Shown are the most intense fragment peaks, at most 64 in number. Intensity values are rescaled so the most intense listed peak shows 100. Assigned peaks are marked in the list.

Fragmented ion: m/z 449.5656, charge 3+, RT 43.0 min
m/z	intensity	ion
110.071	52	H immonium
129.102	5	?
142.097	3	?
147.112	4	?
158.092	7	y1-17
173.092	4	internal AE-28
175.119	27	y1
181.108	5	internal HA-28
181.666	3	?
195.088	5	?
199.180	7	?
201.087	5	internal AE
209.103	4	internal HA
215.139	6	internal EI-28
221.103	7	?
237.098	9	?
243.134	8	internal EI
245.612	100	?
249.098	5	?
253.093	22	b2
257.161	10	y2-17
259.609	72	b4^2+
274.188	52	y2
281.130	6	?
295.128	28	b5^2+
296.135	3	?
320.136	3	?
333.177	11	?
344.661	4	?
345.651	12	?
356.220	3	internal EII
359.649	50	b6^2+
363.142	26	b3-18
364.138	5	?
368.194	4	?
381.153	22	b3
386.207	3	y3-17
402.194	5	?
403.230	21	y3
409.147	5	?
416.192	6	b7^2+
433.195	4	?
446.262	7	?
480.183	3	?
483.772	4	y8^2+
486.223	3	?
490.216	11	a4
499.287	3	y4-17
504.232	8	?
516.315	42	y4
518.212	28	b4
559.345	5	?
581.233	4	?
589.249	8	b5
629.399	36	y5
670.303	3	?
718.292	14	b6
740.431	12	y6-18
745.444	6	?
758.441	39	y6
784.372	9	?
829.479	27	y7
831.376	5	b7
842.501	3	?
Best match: HDQHAEIIEVR
ID confidence: 99%
Next best: -
Elemental formula: C57H91N19O19
Mass error: +0.8 ppm
From protein: Uncharacterized protein Rv2302 (Rv2302, P9WLD5)
Location: 19-29
Observed mass: 1345.675 Da
Further peaks fit a co-eluting peptide: GHTHAPSVLIGEK (3+, m/z 449.25): y1 147.112, b2 195.088, b3 296.135, y3 333.177, b4 433.195, y4 446.262, b5 504.232, y5 559.345, y7 745.444, y8 842.501

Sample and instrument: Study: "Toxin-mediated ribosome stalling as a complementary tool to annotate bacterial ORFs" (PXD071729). Organism of origin: Mycobacterium tuberculosis H37Rv. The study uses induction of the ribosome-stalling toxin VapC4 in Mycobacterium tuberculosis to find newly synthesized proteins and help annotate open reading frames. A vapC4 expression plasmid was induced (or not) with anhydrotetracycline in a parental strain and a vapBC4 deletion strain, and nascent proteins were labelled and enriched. Protease used: trypsin. Recorded on Orbitrap Eclipse.